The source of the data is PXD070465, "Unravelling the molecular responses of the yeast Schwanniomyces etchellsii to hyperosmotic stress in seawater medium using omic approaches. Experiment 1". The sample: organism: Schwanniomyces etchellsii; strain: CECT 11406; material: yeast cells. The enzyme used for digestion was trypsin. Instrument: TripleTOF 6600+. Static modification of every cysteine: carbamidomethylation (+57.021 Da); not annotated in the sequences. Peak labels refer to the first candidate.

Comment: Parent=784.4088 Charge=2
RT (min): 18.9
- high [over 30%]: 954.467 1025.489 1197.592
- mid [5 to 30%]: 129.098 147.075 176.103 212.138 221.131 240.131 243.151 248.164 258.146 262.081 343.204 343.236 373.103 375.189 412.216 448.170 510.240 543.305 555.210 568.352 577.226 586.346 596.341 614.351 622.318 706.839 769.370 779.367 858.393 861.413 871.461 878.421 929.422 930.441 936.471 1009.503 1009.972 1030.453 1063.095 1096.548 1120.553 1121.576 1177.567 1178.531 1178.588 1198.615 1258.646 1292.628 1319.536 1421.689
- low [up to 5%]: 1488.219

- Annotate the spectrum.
  y8 954.467, y11 1197.592, y9 1025.489, y10 1096.548, b7 614.351, b14 1421.689, b7-H2O 596.341, b3-H2O 240.131, b3 258.146, b6 543.305, y8-H2O 936.471, b13 1258.646

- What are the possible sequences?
  GTVITAAPQANSFYK (confident)

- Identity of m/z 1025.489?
  The identity of the m/z 1025.489 peak is y9: the last 9 residues (APQANSFYK), charge 1+.